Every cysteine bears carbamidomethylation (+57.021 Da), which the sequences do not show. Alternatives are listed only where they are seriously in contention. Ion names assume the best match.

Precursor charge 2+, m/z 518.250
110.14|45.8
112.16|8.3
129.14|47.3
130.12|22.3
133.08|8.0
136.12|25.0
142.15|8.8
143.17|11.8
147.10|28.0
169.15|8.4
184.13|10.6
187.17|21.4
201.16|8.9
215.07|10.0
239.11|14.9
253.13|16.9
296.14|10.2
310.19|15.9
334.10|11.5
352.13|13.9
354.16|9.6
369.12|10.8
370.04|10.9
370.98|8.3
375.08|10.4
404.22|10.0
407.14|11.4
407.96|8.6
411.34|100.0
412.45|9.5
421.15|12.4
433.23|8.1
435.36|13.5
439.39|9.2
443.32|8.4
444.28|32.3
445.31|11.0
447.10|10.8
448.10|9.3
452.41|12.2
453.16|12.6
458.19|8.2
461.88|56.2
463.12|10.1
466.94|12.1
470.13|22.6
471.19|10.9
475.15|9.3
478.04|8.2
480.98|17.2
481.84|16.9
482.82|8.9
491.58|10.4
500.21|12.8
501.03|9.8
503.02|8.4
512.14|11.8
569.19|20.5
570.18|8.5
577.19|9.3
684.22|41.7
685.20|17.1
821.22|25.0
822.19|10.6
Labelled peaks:
110.14,Imm-H
129.14,y1-H2O
136.12,Imm-Y
147.10,y1
187.17,a2
215.07,b2
310.19,y2
334.10,b3-H2O
352.13,b3
411.34,y6++
461.88,y7++
470.13,y3
569.19,y4
570.18,y4 isotope
684.22,y5
685.20,y5 isotope
821.22,y6
822.19,y6 isotope
Plausible peptides: {"LTHDVCYK": 0.99}
Matched intensity: 50%
Bonds covered: 7 of 7
Residues whose order the peaks leave open: none

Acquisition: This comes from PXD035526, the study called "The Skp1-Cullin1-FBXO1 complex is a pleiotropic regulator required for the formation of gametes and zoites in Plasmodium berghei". Biological source: Plasmodium berghei anka. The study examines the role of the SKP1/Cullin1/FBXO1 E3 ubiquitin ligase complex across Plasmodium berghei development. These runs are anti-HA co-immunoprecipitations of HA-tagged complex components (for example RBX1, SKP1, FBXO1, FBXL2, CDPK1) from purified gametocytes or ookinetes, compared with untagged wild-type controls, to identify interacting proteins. Formaldehyde-fixed parasites lysed in RIPA, anti-HA magnetic bead immunoprecipitation, on-bead urea reduction/alkylation and trypsin digestion, C18 desalting; nanoLC-ESI-MS/MS DDA on Q Exactive Plus or Orbitrap Fusion Lumos, 90 min C18 gradient. Low-resolution MS/MS; allow 0.5 m/z on fragment masses.